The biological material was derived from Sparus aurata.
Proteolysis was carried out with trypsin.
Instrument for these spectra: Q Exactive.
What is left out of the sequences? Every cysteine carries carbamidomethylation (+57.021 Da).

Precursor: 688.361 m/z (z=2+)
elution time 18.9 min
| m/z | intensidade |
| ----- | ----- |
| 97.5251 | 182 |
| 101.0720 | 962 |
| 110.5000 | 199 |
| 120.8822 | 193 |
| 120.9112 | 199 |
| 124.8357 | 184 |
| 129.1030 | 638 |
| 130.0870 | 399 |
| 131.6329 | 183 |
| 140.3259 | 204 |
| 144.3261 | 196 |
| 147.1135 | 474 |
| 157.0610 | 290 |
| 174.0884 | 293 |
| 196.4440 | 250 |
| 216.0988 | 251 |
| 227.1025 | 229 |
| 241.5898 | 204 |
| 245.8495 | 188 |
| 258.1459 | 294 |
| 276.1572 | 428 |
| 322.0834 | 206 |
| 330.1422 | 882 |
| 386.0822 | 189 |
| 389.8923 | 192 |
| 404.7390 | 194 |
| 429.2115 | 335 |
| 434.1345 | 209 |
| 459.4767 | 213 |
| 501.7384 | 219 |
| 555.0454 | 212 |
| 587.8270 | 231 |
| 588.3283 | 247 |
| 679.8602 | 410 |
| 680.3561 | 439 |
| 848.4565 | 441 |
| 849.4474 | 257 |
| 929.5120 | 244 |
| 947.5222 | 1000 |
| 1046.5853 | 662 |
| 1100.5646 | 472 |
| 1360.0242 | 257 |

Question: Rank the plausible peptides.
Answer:
  NSQVVVRTSEEK [0.99]

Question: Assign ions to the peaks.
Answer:
mz,ion
147.1135,y1
276.1572,y2
848.4565,y7
947.5222,y8
1046.5853,y9
587.8270,y10++
330.1422,b3
429.2115,b4
1100.5646,b10
129.1030,y1-H2O
130.0870,y1-NH3
258.1459,y2-H2O
929.5120,y8-H2O
174.0884,a2
679.8602,precursor-NH3++
216.0988,internal SQ
101.0720,immonium Q
588.3283,y10++ isotope
680.3561,precursor-NH3++ isotope

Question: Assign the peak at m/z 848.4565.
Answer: Ion y7 is the peak at m/z 848.4565: the last 7 residues (VRTSEEK), charge 1+.

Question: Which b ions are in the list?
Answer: b3, b4 and b10.

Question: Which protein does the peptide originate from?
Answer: Complement C1q-like protein 4 (LOC115589657, A0A671W0R3), residues 108 to 119.